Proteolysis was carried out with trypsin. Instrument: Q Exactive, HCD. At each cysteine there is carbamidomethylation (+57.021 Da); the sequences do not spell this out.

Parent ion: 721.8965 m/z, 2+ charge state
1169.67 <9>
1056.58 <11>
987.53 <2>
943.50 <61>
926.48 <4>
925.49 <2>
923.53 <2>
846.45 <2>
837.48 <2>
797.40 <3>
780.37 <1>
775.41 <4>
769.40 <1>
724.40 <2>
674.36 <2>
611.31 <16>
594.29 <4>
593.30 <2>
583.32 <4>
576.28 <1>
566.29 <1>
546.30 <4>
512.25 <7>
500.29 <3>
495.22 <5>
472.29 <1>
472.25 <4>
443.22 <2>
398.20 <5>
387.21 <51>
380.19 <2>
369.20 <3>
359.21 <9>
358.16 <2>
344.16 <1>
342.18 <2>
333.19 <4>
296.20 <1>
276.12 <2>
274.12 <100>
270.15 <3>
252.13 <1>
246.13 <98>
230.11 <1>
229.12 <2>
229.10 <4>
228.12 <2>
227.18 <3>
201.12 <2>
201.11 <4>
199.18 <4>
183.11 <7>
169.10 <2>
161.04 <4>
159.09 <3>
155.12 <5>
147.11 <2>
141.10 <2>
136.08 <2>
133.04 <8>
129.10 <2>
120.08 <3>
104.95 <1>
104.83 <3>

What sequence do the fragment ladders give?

The neutral mass is 1441.778 Da for the 2+ precursor at m/z 721.8965.

y series, C-terminal end first, starting from the mass of water plus a proton (19.018):
y1 147.11: +128.09 = K
y2 333.19: +186.08 = W
y4 546.30: +213.11 = a gap, perhaps G + R, or N + V
y5 674.36: +128.06 = Q
y6 775.41: +101.05 = T
y7 846.45: +71.04 = A
y8 943.50: +97.05 = P
y9 1056.58: +113.08 = L/I
y10 1169.67: +113.09 = L/I
Interval from the last y ion to the full peptide (MH+): 273.12 = a gap, perhaps C(+57.02) + L/I, or S + W

b ladder as read from the N-terminus, with a proton (1.007) as the base:
b2 274.12: +273.11 = a gap, perhaps C(+57.02) + L/I, or S + W
b3 387.21: +113.09 = L/I
b4 500.29: +113.08 = L/I

Result: [273.11]LLPATQ[213.11]WK, incomplete where a mass is shown. Read L as L or I.

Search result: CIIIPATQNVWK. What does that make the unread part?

- C(cam)I: calculated 273.115, observed 273.11
- NV: calculated 213.111, observed 213.11
Total: 1441.775 Da calculated, 1441.778 Da from the precursor.

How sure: 99%
Fragment assignments: 129.10 (y1-H2O) | 133.04 (a1) | 141.10 (internal-PA-CO) | 147.11 (y1) | 159.09 (imm(W)) | 169.10 (internal-PA) | 199.18 (internal-II-CO) | 227.18 (internal-II) | 230.11 (internal-TQ) | 246.13 (a2) | 252.13 (internal-PAT-H2O) | 270.15 (internal-PAT) | 274.12 (b2) | 333.19 (y2) | 342.18 (internal-QNV) | 344.16 (internal-TQN) | 359.21 (a3) | 369.20 (b3-H2O) | 387.21 (b3) | 398.20 (internal-PATQ) | 443.22 (internal-TQNV) | 472.25 (y8^2) | 472.29 (a4) | 500.29 (b4) | 512.25 (internal-PATQN) | 546.30 (y4) | 611.31 (internal-PATQNV) | 674.36 (y5) | 775.41 (y6) | 846.45 (y7) | 925.49 (y8-H2O) | 926.48 (y8-NH3) | 943.50 (y8) | 1056.58 (y9) | 1169.67 (y10)